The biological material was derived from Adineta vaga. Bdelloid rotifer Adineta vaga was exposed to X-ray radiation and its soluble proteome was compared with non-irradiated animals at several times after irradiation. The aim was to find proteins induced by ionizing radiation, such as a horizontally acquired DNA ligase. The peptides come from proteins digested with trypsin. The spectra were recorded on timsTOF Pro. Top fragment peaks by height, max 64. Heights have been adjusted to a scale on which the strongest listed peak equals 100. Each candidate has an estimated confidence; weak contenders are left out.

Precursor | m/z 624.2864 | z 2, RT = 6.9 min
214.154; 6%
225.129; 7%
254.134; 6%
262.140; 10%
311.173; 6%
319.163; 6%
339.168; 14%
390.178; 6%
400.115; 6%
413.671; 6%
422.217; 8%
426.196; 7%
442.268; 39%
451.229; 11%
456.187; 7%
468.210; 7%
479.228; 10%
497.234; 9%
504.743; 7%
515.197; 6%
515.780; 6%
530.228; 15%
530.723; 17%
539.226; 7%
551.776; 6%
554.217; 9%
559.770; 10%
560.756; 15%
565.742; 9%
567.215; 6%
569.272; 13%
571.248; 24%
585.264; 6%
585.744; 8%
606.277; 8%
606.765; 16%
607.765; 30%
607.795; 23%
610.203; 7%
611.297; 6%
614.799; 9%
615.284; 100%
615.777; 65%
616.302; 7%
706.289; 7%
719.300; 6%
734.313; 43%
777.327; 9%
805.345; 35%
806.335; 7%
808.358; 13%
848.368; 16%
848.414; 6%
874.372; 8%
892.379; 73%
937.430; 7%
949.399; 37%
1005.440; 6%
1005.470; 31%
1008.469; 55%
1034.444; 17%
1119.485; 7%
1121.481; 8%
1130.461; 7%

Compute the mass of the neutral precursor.
Result 1246.558 Da; calc: (m/z − 1.00728) × 2.

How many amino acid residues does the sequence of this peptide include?
Number of residues: 11.

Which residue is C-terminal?
It is lysine (K).

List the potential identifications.
QNLSAYHDGDK
Probability: 99%

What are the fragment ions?
262.140 -> y2, 319.163 -> y3, 339.168 -> b3-NH3, 426.196 -> b4-NH3, 497.234 -> b5-NH3, 554.217 -> y5-NH3, 571.248 -> y5, 615.284 -> prec-H2O^2, 615.777 -> prec-NH3^2, 734.313 -> y6, 805.345 -> y7, 874.372 -> y8-H2O, 892.379 -> y8, 1005.470 -> y9, 1119.485 -> y10

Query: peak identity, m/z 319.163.
The identity of the m/z 319.163 peak is y3: the last 3 residues (GDK), charge 1+.

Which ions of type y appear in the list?
y2, y3, y5, y6, y7, y8, y9 and y10.